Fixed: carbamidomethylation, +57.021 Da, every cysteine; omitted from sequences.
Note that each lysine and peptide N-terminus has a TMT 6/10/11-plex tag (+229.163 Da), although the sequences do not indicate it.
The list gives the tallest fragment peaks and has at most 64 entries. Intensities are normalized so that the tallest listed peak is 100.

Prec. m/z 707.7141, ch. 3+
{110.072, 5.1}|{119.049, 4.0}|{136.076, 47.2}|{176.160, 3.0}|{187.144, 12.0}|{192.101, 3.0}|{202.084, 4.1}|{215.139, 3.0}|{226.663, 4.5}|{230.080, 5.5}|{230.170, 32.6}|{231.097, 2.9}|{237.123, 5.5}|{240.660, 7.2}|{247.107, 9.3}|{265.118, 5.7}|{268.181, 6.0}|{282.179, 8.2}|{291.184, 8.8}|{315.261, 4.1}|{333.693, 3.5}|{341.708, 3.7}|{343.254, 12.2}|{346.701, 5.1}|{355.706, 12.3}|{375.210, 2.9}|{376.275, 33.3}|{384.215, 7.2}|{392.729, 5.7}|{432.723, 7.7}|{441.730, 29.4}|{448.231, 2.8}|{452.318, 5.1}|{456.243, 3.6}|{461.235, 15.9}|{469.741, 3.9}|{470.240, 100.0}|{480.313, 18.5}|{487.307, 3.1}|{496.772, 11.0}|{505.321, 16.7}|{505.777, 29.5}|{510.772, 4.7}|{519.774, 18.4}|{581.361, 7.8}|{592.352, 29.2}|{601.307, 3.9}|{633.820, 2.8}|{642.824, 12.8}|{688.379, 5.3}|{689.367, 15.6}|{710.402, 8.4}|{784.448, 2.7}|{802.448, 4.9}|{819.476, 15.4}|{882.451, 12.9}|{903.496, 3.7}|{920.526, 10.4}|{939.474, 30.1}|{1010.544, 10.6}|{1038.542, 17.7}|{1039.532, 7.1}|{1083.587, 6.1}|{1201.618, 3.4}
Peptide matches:
- LHTEGDGVYTLNSEK (99%)
PTMs: only the fixed ones; Molecular formula: C87[13C]8H151N21[15N]2O31; Calculated mass: 2120.1155 Da; Precursor mass error: +2.3 ppm; Bonds covered: 13 of 14; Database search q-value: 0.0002; Residues the ladder does not order: L11-N12
Ion assignments:
376.275 y1
505.321 y2
592.352 y3
819.476 y5
920.526 y6
1083.587 y7
343.254 b1
480.313 b2
240.660 b2^2+
581.361 b3
291.184 b3^2+
710.402 b4
355.706 b4^2+
384.215 b5^2+
882.451 b6
441.730 b6^2+
939.474 b7
470.240 b7^2+
1038.542 b8
519.774 b8^2+
601.307 b9^2+
487.307 y2-18
688.379 y4-18
689.367 y4-17
802.448 y5-17
903.496 y6-17
282.179 b3-18^2+
346.701 b4-18^2+
375.210 b5-18^2+
432.723 b6-18^2+
461.235 b7-18^2+
510.772 b8-18^2+
642.824 b10-18^2+
315.261 a1
452.318 a2
1010.544 a8
187.144 int. TL-28
202.084 int. NS
215.139 int. TL
231.097 int. TE
237.123 int. YT-28
247.107 int. YT-18
265.118 int. YT
110.072 immonium H
136.076 immonium Y
230.170 tag ion

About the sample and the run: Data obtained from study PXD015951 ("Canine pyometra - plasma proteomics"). Species of origin: Canis lupus familiaris. Sample details: material: blood plasma. Digest: trypsin. The measurements were made on Q Exactive Plus.